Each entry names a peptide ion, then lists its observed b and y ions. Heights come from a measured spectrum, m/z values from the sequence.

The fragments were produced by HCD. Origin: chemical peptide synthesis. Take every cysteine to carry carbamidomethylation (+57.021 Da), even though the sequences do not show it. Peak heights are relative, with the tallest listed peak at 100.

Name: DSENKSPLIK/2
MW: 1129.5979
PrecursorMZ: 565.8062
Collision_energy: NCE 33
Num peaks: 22
147.113 100 y1
203.066 19 b2
260.197 47 y2
332.109 8 b3
343.234 1 y6^2
373.281 5 y3
379.669 12 b7^2
400.255 24 y7^2
436.211 2 b8^2
446.152 9 b4
464.777 14 y8^2
470.334 38 y4
508.293 57 y9^2
557.366 41 y5
574.247 13 b5
661.279 32 b6
685.461 22 y6
758.332 4 b7
799.504 33 y7
871.416 48 b8
928.546 11 y8
984.500 17 b9

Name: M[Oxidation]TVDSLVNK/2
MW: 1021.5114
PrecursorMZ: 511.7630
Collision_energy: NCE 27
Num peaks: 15
147.113 10 y1
249.090 47 b2
261.156 39 y2
348.159 17 b3
360.224 18 y3
387.721 5 y7^2
463.186 7 b4
473.308 8 y4
550.218 3 b5
560.340 29 y5
663.302 4 b6
675.367 100 y6
762.370 3 b7
774.436 78 y7
875.483 21 y8

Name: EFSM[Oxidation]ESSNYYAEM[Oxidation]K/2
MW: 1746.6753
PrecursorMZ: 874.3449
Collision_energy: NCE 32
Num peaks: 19
147.113 17 y1
277.118 19 b2
294.148 93 y2
423.191 36 y3
494.228 100 y4
511.186 16 b4
640.228 5 b5
657.291 76 y5
692.773 5 y11^2
727.260 6 b6
820.355 31 y6
928.335 2 b8
934.398 21 y7
1021.430 45 y8
1091.399 8 b9
1108.462 70 y9
1237.504 42 y10
1384.540 6 y11
1471.572 6 y12

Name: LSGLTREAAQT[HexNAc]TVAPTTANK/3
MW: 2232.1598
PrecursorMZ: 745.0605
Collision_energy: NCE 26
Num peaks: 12
201.123 8 b2
261.156 5 y2
316.174 12 y6^2
351.693 5 y7^2
514.280 24 b10^2
631.341 89 y6
702.378 100 y7
801.446 43 y8
828.457 6 b8
899.495 13 b9
902.494 24 y9
1027.553 18 b10

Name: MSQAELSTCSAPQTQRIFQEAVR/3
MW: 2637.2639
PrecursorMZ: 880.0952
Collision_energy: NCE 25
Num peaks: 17
219.080 7 b2
347.138 9 b3
418.175 13 b4
547.218 15 b5
660.302 15 b6
688.376 7 y11^2
736.902 37 y12^2
772.421 13 y13^2
815.937 24 y14^2
895.952 28 y15^2
946.476 26 y16^2
989.992 100 y17^2
1008.412 4 b9
1046.534 67 y18^2
1111.055 43 y19^2
1146.574 39 y20^2
1210.603 7 y21^2

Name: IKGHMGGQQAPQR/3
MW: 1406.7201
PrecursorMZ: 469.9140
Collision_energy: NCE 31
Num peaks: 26
175.119 15 y1
200.619 17 y3^2
236.137 3 y4^2
242.186 3 b2
303.178 4 y2
312.668 2 b6^2
341.179 2 b7^2
400.230 100 y3
405.208 16 b8^2
436.267 7 b4
469.237 19 b9^2
471.267 48 y4
504.756 5 b10^2
555.267 10 y10^2
567.307 4 b5
583.778 24 y11^2
599.326 29 y5
647.825 49 y12^2
681.350 4 b7
727.385 2 y6
784.406 5 y7
809.409 13 b8
841.427 19 y8
937.467 3 b9
972.468 13 y9
1008.504 2 b10

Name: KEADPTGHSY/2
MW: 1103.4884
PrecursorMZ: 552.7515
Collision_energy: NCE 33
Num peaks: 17
182.081 13 y1
258.145 8 b2
269.113 23 y2
329.182 8 b3
406.172 21 y3
418.698 30 b8^2
444.209 50 b4
462.215 39 b9^2
463.194 14 y4
564.241 7 y5
642.309 5 b6
661.294 100 y6
699.331 38 b7
776.321 14 y7
836.390 19 b8
847.358 39 y8
976.401 30 y9

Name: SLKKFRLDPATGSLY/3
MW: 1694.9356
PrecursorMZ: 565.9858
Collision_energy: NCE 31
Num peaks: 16
182.081 100 y1
201.123 4 b2
295.165 12 y2
329.218 1 b3
457.313 1 b4
494.801 10 b8^2
543.327 1 b9^2
578.846 16 b10^2
629.369 11 b11^2
657.880 32 b12^2
701.396 88 b13^2
757.938 40 b14^2
988.594 12 b8
1156.684 2 b10
1314.753 1 b12
1401.785 2 b13

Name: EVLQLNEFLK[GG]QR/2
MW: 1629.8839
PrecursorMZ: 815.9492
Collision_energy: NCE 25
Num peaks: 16
175.119 16 y1
229.118 23 b2
303.178 21 y2
342.202 13 b3
470.261 28 b4
545.315 39 y3
583.345 20 b5
645.352 28 y9^2
658.399 24 y4
701.894 63 y10^2
805.468 41 y5
826.430 12 b7
934.510 25 y6
1048.553 100 y7
1161.637 68 y8
1289.696 23 y9

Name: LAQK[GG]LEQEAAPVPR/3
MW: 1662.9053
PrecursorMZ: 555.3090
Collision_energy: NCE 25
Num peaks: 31
175.119 1 y1
185.128 10 b2
234.650 18 y4^2
270.169 5 y5^2
272.172 9 y2
313.187 5 b3
371.240 2 y3
399.229 2 b6^2
434.238 3 y8^2
463.259 4 b7^2
468.293 100 y4
498.759 2 y9^2
527.780 11 b8^2
539.330 37 y5
555.301 19 y10^2
563.299 12 b9^2
598.817 5 b10^2
610.367 32 y6
668.409 8 b5
676.370 9 y11^2
739.410 16 y7
740.399 14 y12^2
775.918 7 y13^2
797.452 9 b6
867.468 6 y8
925.510 4 b7
996.511 3 y9
1054.553 3 b8
1109.595 1 y10
1125.590 3 b9
1196.627 3 b10

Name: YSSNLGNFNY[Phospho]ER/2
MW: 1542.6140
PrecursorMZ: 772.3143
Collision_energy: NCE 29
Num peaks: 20
175.119 5 y1
251.103 10 b2
304.162 5 y2
338.135 1 b3
452.178 8 b4
546.729 5 y8^2
565.262 10 b5
603.751 2 y9^2
622.283 1 b6
647.267 4 y10^2
661.234 19 y4
690.783 2 y11^2
736.326 1 b7
808.303 24 y5
922.345 20 y6
979.367 100 y7
1092.451 21 y8
1206.494 8 y9
1293.526 11 y10
1380.558 3 y11